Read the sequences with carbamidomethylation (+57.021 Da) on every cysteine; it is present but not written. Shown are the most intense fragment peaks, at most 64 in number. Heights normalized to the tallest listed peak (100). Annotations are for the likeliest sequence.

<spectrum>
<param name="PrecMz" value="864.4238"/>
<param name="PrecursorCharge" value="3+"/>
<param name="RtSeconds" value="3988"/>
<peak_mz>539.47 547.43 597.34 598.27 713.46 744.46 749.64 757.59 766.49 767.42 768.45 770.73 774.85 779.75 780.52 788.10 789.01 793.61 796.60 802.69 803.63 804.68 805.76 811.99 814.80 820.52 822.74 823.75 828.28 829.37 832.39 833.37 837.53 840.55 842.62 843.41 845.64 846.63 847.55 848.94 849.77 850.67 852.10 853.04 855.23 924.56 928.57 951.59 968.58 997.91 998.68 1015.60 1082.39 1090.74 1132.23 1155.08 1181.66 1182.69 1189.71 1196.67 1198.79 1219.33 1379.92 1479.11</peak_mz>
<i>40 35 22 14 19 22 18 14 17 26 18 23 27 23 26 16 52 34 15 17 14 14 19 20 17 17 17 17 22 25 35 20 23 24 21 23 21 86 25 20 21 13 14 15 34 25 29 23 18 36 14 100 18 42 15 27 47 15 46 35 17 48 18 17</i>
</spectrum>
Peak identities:
597.34 y5
744.46 y6
928.57 y8
1015.60 y9
811.99 y14 2+
968.58 y17 2+
1132.23 y20 2+
1196.67 y21 2+
840.55 b8
789.01 b14 2+
832.39 b15 2+
997.91 b18 2+
1090.74 b20 2+
1155.08 b21 2+
1219.33 b22 2+
951.59 b9-H2O
Interpretation: AQEQAQAIEK[Label:13C(6)15N(2)]DENISALM[Oxidation]NAEQK[Label:13C(6)15N(2)]
How sure: 0.99
Modified residues: a heavy SILAC label on K10, oxidation on M18 and a heavy SILAC label on K23; Molecular formula: C93[13C]12H175N27[15N]4O42S; Theoretical neutral mass: 2590.2516 Da; Mass error: -0.8 ppm; Intensity explained: 33%; Bond coverage: 12 of 22; From protein: UPF0342 protein NWMN_1737 (NWMN_1737, A6QI27); Position in protein: 70-92; Organism: Staphylococcus aureus; Precursor neutral mass: 2590.250 Da; Stretches of unproven order: A1-Q2, Q4-Q6, A7-I8, K10-I14, A16-L17, N19-A20

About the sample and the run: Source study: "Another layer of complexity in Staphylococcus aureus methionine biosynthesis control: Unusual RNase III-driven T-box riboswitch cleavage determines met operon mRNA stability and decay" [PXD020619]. Sampled organism(s): Staphylococcus aureus subsp. aureus str. Newman. Protease: trypsin. Fragmentation mode: CID. Fragment masses are of low resolution, good to about 0.5 m/z.